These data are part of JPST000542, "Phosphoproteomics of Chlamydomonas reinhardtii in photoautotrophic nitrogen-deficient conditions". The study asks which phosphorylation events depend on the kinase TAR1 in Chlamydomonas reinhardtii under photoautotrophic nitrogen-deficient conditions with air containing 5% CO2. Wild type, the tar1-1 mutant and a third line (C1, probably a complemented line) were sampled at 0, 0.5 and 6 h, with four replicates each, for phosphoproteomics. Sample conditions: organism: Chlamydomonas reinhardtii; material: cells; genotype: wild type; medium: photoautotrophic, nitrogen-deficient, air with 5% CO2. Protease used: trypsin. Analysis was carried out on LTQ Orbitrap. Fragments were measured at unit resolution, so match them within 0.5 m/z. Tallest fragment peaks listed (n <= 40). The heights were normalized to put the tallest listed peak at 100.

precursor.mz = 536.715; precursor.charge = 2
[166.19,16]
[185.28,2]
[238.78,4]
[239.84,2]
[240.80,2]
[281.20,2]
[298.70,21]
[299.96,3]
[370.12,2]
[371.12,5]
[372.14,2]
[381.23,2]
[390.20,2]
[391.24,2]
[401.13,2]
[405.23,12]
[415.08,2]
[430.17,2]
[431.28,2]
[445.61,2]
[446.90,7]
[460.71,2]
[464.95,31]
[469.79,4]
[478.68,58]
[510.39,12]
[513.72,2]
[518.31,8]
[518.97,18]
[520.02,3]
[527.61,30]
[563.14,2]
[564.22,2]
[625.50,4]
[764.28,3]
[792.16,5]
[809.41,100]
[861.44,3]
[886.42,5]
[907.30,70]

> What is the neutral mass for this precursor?
(m/z − 1.00728) × 2 = 1071.415 Da.

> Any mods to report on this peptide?
Yes, it has phosphorylation on S7.

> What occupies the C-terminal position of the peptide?
It is phenylalanine (F).

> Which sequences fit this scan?
IPGLEDS(+79.97)DF (prob. 99%)

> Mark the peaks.
166.19	y1
281.20	y2
381.23	b4
510.39	b5
625.50	b6
907.30	b8
861.44	y8-H3PO4
809.41	b8-H3PO4
527.61	precursor-H2O(2+)